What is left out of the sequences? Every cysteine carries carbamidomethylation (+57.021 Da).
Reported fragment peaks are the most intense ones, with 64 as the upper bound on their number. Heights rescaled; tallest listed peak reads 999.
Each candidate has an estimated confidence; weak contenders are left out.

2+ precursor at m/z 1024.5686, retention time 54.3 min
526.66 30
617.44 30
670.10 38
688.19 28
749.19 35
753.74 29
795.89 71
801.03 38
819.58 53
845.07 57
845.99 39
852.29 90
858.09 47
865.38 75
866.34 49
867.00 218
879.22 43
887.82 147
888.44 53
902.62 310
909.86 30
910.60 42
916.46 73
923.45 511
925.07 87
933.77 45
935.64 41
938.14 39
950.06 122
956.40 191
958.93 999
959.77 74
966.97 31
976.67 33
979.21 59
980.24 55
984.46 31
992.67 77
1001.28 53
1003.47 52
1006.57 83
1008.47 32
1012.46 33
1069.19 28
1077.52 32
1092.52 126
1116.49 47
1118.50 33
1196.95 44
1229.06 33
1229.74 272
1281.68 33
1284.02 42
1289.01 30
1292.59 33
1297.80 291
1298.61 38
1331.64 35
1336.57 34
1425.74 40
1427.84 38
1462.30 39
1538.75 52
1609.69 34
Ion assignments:
- 956.40: y9
- 1425.74: y13
- 1538.75: y14
- 1609.69: y15
- 910.60: y17++
- 1092.52: b10
- 1229.74: b11
- 1427.84: b13
- 852.29: b15++
- 887.82: b16++
- 923.45: b17++
- 1292.59: y12-H2O
- 950.06: b18-H2O++
- 958.93: b18++ or y18-H2O++
Peptide: LDPIALDQLLHPTFEAAAL
Match confidence: 90%
Modifications: none
Elemental formula: C95H150N22O28
Calculated monoisotopic mass: 2047.0990 Da
Matched intensity: 48%
Cleavages seen: 10 of 18
Cleavage: one end was not made by the enzyme
Order not fixed by the main ion series: L1-D2, P3-I4, D7-L10, P12-T13, F14-E15, A18-L19

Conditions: Organisms in this study: Acetobacterium wieringae and Anaerotignum neopropionicum DSM 3847. Conditions of this sample: strain: Acetobacterium wieringae strain JM + Anaerotignum neopropionicum DSM 3847; material: cell pellet; treatment: carbon monoxide with 20 mM acetate; medium: basal medium with 1 mM formate, 0.1 g/L yeast extract, 20 mM acetate, CO/N2/CO2 (50:30:20) headspace; time: day 4; extract: SDS lysate, in-gel trypsin digest; fraction: gel slice 2. The digesting enzyme was trypsin. The instrument was LTQ Orbitrap, and the fragmentation method was CID. Fragments were measured at unit resolution, so match them within 0.5 m/z.